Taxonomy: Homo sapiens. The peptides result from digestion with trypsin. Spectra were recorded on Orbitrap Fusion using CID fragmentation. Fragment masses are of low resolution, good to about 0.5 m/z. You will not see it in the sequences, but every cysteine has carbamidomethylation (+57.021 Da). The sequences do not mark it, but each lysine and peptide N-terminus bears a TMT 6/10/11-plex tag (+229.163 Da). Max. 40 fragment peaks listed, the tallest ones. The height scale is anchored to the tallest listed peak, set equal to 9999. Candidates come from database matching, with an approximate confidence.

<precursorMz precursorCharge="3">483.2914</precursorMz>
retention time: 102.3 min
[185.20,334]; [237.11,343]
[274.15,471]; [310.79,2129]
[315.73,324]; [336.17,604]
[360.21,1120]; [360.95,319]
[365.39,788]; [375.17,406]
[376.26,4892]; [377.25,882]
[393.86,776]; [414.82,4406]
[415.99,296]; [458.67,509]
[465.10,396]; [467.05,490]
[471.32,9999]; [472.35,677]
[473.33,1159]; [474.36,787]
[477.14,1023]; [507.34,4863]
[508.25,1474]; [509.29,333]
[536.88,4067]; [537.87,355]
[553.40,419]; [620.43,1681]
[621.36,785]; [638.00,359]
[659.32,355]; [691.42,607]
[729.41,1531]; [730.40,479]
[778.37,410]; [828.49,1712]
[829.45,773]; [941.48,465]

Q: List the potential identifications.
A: SSEPVVIMK (prob. 0.99)

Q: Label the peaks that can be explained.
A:
- 310.79: y3++
- 315.73: b4++
- 360.21: y4++
- 365.39: b5++
- 376.26: y1
- 377.25: y1 iso1
- 414.82: b6++
- 471.32: b7++
- 507.34: y2
- 508.25: y2 iso1
- 536.88: b8++
- 620.43: y3
- 621.36: y3 iso1
- 729.41: b5
- 730.40: b5 iso1
- 828.49: b6
- 829.45: b6 iso1
- 941.48: b7

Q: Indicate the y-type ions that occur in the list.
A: y1, y2, y3 and y4.